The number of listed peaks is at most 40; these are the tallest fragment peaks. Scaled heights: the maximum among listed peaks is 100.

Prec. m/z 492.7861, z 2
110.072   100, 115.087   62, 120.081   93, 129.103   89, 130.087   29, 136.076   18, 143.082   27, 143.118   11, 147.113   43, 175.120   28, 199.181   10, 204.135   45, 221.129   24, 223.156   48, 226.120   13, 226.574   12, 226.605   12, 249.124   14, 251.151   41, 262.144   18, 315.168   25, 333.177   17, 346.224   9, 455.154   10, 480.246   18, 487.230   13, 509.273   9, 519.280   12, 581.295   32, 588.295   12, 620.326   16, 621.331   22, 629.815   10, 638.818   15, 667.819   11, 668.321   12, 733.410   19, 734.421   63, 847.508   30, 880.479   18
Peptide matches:
* HLIAEFVR | high
Formula: C46H73N13O11
Bond coverage: 4 of 7
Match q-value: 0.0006
Order not shown by the fragments: A4-V7
Ions assigned:
* 110.072 = imm H
* 120.081 = imm F
* 175.120 = y1
* 223.156 = a2
* 251.151 = b2
* 346.224 = b3-H2O
* 621.331 = y5
* 734.421 = y6
* 847.508 = y7

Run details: Taxonomy: Arabidopsis thaliana. The study asks how state transitions affect thylakoid protein turnover in Arabidopsis. In vivo 15N labelling was used to measure turnover rates in wild type Col-0 and in stn7-1 and tap38-1 knockout mutants, which are locked in State I and State II respectively. Only two wild-type runs, at labelling time points T0 and T1, are present here. Sample details: strain: Col-0; genotype: wild type; treatment: 15N metabolic labelling. Proteolysis was carried out with trypsin. Fragment spectra were generated by HCD and measured on Orbitrap Exploris 240.